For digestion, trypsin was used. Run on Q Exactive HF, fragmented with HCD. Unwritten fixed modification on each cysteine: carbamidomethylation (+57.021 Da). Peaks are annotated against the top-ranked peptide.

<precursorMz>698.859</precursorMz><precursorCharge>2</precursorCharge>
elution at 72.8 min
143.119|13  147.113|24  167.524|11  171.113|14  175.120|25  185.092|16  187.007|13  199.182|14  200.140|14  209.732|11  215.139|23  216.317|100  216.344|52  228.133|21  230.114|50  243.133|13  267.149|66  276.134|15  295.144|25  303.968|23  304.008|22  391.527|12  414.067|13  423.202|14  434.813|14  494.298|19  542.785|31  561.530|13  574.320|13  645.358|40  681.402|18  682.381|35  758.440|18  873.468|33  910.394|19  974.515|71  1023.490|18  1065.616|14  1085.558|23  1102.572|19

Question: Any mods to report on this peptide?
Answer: None to report.

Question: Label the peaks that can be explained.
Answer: 147.11: y1 | 267.15: a2 | 295.14: b2 | 423.20: b3 | 542.79: y10-H2O²⁺ | 574.32: y5 | 645.36: y6 | 758.44: y7 | 873.47: y8 | 974.52: y9 | 1102.57: y10

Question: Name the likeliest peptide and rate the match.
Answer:
- FFQTDIAENALK, 99%

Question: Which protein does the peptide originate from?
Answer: Arginine-hydroxylase NDUFAF5, mitochondrial (C13H20ORF7, Q0IIB7), residues 115 to 126; the same sequence is also encoded elsewhere (other genes: 1).